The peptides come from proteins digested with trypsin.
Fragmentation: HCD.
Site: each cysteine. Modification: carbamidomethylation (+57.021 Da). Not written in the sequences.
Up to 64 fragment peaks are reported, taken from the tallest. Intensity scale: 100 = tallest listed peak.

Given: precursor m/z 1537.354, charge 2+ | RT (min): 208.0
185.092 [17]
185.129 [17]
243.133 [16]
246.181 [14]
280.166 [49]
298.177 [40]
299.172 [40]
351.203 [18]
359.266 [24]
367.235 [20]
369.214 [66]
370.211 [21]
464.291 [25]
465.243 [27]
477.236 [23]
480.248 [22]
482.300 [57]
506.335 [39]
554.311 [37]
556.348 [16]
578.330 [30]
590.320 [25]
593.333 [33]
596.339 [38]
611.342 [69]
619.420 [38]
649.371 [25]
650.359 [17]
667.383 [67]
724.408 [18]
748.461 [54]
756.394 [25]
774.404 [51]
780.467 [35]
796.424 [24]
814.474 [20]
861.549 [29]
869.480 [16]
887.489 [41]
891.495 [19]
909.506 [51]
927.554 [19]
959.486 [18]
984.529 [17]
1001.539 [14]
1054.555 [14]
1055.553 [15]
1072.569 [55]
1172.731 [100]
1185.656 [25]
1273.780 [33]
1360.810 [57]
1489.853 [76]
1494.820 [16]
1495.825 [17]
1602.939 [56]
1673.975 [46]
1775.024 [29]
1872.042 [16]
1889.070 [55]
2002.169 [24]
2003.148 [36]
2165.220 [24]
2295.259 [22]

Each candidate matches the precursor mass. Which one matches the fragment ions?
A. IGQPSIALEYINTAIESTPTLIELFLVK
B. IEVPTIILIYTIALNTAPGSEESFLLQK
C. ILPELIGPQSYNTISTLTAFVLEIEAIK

A, that is, IGQPSIALEYINTAIESTPTLIELFLVK.

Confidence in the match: 0.99
Annotated peaks:
mz,ion
185.092,internal-PS
185.129,internal-IA
243.133,internal-LE
246.181,y2
280.166,internal-PSI-H2O
298.177,internal-PSI
299.172,b3
359.266,y3
369.214,internal-PSIA
465.243,b5-H2O
477.236,internal-ALEY
482.300,internal-PSIAL
506.335,y4
578.330,b6-H2O
596.339,b6
611.342,internal-PSIALE
619.420,y5
649.371,b7-H2O
667.383,b7
748.461,y6
780.467,b8
861.549,y7
891.495,b9-H2O
909.506,b9
1054.555,b10-H2O
1055.553,b10-NH3
1072.569,b10
1172.731,y10
1185.656,b11
1273.780,y11
1360.810,y12
1489.853,y13
1602.939,y14
1673.975,y15
1775.024,y16
1872.042,y17-NH3
1889.070,y17
2002.169,y18
2165.220,y19